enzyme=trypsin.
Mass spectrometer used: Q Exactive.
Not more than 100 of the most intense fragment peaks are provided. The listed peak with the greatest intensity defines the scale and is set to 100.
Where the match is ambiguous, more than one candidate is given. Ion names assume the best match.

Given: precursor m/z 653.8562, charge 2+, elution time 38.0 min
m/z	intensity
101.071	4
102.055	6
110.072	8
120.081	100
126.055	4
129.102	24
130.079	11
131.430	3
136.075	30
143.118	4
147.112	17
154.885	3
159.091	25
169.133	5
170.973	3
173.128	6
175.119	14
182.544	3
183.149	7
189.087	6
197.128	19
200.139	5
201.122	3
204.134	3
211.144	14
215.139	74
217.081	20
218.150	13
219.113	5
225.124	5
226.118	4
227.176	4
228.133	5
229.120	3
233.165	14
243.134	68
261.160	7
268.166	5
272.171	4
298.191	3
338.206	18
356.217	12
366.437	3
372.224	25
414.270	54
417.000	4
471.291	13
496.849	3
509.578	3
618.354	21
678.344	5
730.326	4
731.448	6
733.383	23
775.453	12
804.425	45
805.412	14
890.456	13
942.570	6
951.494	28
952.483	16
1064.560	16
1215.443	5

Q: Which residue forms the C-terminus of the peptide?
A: K (lysine).

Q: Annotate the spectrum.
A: y1+ (147.112) | y2+ (218.150) | y4+ (414.270) | y6+ (618.354) | y7+ (733.383) | y8+ (804.425) | y9+ (951.494) | y10+ (1064.560) | b2+ (243.134) | b3+ (356.217) | y1-H2O+ (129.102) | y2-H2O+ (200.139) | y2-NH3+ (201.122) | b2-H2O+ (225.124) | b3-H2O+ (338.206) | a1+ (102.055) | a2+ (215.139) | PV-CO internal (169.133) | PV internal (197.128) | FA internal (219.113) | LL internal (227.176) | LF-CO internal (233.165) | LF internal (261.160) | PVA internal (268.166) | immonium F (120.081)

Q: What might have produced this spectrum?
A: ELLFADGFPVAK (prob. 0.99)

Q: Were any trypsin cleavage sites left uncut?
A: No.

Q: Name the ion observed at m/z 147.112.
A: m/z 147.112: y1+, the last residue (K), charge 1+.

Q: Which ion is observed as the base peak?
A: Peak at m/z 120.081, assigned immonium F: the immonium ion of phenylalanine.

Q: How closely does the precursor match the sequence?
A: That is an error of +0.7 ppm, since the calculated m/z is 653.8557.